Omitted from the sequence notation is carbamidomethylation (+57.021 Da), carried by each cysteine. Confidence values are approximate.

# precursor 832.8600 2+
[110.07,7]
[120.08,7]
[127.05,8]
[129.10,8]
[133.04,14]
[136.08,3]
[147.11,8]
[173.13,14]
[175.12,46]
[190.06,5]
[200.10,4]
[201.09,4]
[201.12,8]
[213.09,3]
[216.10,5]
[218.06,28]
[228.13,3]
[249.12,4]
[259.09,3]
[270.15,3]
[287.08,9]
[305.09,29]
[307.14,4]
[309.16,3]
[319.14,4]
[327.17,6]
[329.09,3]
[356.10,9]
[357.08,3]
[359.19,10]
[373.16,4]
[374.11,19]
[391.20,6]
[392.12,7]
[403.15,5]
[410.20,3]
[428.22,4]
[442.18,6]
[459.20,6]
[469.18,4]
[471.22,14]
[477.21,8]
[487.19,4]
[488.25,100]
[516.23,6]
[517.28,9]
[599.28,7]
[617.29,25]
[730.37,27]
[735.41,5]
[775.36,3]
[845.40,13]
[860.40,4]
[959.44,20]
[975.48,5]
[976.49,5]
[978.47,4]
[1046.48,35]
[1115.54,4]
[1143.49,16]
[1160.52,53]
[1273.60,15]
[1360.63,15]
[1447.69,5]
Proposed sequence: CGSSLNSNDIEPTDR - very strong, 99%
Mods: only the fixed ones | Formula: C64H105N21O29S | Calculated mass: 1663.7108 Da
Labelled peaks: 175.12 is y(1) | 391.20 is y(3) | 488.25 is y(4) | 617.29 is y(5) | 730.37 is y(6) | 845.40 is y(7) | 959.44 is y(8) | 1046.48 is y(9) | 1160.52 is y(10) | 1273.60 is y(11) | 1360.63 is y(12) | 218.06 is b(2) | 305.09 is b(3) | 392.12 is b(4) | 471.22 is y(4)-NH3 | 599.28 is y(5)-H2O | 1143.49 is y(10)-NH3 | 287.08 is b(3)-H2O | 374.11 is b(4)-H2O | 487.19 is b(5)-H2O | 133.04 is a(1) | 190.06 is a(2) | 173.13 is SL-CO internal | 201.12 is SL internal | 228.13 is LN internal

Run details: The study's record names Spodoptera frugiperda and Trichoplusia ni. Sample conditions: strain: Sf21; material: cells; extract: tryptic peptides, high pH reversed-phase prefractionated; method: MaxQuant Andromeda peak list, HCD FTMS. Protease for the digest: trypsin. Fragment peaks have been charge-reduced to 1+ wherever their charge could be determined.